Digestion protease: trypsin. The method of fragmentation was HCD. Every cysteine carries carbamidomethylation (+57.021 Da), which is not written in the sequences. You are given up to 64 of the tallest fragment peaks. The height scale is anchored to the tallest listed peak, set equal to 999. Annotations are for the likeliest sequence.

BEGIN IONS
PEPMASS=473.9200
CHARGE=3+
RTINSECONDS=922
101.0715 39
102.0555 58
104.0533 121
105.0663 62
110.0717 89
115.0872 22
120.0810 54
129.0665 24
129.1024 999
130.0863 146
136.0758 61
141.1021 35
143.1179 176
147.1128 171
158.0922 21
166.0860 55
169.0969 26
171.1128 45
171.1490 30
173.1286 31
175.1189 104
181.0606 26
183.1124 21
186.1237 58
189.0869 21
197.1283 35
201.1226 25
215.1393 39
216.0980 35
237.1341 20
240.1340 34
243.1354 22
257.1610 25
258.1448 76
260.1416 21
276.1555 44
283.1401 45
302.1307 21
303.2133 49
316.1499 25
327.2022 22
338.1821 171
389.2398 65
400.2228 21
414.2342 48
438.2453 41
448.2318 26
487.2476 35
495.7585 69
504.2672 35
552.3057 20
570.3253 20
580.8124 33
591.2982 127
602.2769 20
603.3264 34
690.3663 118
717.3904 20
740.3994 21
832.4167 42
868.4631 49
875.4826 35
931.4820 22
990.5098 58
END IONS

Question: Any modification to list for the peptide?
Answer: Yes. What should be reported: deamidation on N5.

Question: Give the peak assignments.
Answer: 147.11 y1 +K, 276.16 y2 +E, 389.24 y3 +L, 504.27 y4 +D, 591.30 y5 +S, 690.37 y6 +V, 875.48 y8 +GK, 438.25 y8(2+), 990.51 y9 +N(deam), 495.76 y9(2+), 552.31 y10(2+) +L, 580.81 y11(2+) +G, 260.14 b2 +MK, 129.10 y1-H2O, 130.09 y1-NH3, 258.14 y2-H2O, 316.15 internal SDL, 414.23 internal KGLN(deam), 102.06 imm E, 104.05 imm M

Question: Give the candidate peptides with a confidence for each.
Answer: MKGLN(deam)GKVSDLEK
Conf.: 0.99

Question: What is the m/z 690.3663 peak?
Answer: m/z 690.3663 corresponds to y6, i.e. the last 6 residues (VSDLEK), charge 1+.

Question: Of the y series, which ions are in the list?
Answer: y1, y2, y3, y4, y5, y6, y8, y9, y10 and y11.

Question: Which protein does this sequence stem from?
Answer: Spectrin alpha chain, non-erythrocytic 1 (SPTAN1, Q13813), residues 1951 to 1963.